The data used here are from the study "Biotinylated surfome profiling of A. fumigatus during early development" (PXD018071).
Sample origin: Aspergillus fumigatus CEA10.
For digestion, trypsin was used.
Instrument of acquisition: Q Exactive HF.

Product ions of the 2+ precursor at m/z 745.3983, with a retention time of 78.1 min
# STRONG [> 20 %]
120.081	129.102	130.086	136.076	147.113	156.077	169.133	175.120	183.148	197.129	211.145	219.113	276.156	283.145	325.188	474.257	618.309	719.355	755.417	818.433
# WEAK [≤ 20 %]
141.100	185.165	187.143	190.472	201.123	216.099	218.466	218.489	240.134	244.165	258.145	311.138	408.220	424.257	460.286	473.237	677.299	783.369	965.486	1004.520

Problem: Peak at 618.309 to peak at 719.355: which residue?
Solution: Between the peaks lies a gap of 101.046, matching threonine (T), for which the residue mass is 101.048.

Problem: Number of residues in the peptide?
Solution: Its length is 14 residues.

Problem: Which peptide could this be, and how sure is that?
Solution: VPLNTFVTGSPTEK
Probability correct: 99%
Lower-ranked matches: nothing close

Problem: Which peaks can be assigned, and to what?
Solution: y1 at 147.11, y2 at 276.16, y4 at 474.26, y6 at 618.31, y7 at 719.36, y8 at 818.43, y9 at 965.49, b2 at 197.13, b4 at 424.26, y1-H2O at 129.10, y1-NH3 at 130.09, y2-H2O at 258.15, a2 at 169.13, int(PLN) at 325.19, immonium F at 120.08